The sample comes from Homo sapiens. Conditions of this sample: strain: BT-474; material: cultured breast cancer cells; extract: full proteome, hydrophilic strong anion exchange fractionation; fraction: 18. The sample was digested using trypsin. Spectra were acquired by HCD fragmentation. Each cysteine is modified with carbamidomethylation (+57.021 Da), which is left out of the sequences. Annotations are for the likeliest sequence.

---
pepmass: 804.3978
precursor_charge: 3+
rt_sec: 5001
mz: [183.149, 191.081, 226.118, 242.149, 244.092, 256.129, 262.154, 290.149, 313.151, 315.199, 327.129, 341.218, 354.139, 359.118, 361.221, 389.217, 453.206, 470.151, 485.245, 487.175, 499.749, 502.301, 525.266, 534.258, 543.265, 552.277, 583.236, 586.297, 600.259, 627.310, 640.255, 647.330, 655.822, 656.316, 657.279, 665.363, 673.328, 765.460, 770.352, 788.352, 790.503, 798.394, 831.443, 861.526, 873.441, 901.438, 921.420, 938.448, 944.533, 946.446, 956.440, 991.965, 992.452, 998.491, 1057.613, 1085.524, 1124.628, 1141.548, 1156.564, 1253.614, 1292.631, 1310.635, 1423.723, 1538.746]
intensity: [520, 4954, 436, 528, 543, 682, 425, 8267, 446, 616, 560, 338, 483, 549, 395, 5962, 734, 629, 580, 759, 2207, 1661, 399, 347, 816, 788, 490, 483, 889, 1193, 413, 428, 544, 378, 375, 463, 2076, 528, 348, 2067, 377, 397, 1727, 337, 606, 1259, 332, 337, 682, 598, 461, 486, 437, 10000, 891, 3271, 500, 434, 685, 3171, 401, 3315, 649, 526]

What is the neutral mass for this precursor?
The expression (m/z − 1.00728) × 3 evaluates to 2410.172 Da.

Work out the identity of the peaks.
[(485.245, "y3 +FYR"), (586.297, "y4 +T"), (673.328, "y5 +S"), (788.352, "y6 +D"), (901.438, "y7 +L"), (998.491, "y8 +P"), (499.749, "y8²⁺"), (1085.524, "y9 +S"), (543.265, "y9²⁺"), (1156.564, "y10 +A"), (1253.614, "y11 +P"), (627.310, "y11²⁺"), (1310.635, "y12 +G"), (655.822, "y12²⁺"), (1423.723, "y13 +L"), (1538.746, "y14 +D"), (191.081, "b1 +[+43.0058]-F"), (290.149, "b2 +V"), (389.217, "b3 +V"), (502.301, "b4 +I"), (873.441, "b7 +QNE"), (770.352, "y6-H2O"), (534.258, "y9-H2O²⁺"), (1292.631, "y12-H2O"), (946.446, "y17-H2O²⁺"), (1141.548, "b10-NH3"), (262.154, "a2"), (361.221, "a3"), (798.394, "p-H2O³⁺"), (226.118, "int GPA"), (242.149, "int IQ"), (244.092, "int NE"), (256.129, "int PAS"), (313.151, "int GPAS"), (341.218, "int VIQ"), (359.118, "int NED"), (487.175, "int QNED")]

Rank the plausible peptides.
[+43.0058]-FVVIQNEDLGPASPLDSTFYR
Conf.: 99%

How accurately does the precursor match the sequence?
Error in ppm: -3.7 (calculated m/z 804.4008).

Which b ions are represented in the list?
b1, b2, b3, b4 and b7.

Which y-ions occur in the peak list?
y3, y4, y5, y6, y7, y8, y9, y10, y11, y12, y13 and y14.

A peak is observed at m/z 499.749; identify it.
The signal at m/z 499.749 corresponds to y8²⁺, namely the last 8 residues (PLDSTFYR), charge 2+.